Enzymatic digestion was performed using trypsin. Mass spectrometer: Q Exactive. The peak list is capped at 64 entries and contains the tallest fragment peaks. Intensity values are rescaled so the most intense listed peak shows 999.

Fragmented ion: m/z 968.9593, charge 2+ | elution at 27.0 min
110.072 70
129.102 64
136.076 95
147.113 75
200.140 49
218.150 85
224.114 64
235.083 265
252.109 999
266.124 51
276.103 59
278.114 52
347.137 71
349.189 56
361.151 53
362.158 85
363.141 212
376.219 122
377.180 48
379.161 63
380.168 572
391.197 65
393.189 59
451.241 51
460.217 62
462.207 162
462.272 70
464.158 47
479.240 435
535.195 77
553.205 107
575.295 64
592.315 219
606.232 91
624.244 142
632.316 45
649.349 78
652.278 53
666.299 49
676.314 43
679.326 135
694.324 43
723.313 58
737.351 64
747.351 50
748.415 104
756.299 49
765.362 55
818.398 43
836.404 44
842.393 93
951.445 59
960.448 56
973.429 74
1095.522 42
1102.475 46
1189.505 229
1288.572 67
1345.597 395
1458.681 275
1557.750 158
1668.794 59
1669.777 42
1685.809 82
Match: NHQVIGVSEMYSSESAAK [0.99]
Mass error: +2.3 ppm
Bond coverage: 13 of 17
Precursor neutral mass: 1935.904 Da
Order taken from the database: N1-H2, S12-E14, S15-A16
What each peak is:
- H immonium, 110.072
- y1-H2O, 129.102
- Y immonium, 136.076
- y1, 147.113
- y2-H2O, 200.140
- y2, 218.150
- a2, 224.114
- b2-NH3, 235.083
- b2, 252.109
- int(HQ), 266.124
- b3-H2O, 362.158
- b3-NH3, 363.141
- y4, 376.219
- b3, 380.168
- a4, 451.241
- b4-NH3, 462.207
- b4, 479.240
- b5-NH3, 575.295
- b5, 592.315
- b6-NH3, 632.316
- b6, 649.349
- y7, 679.326
- b7, 748.415
- y8, 842.393
- p-NH3^2+, 960.448
- y9, 973.429
- b10, 1095.522
- y10, 1102.475
- y11, 1189.505
- y12, 1288.572
- y14, 1458.681
- y15, 1557.750
- y16-NH3, 1668.794
- y16, 1685.809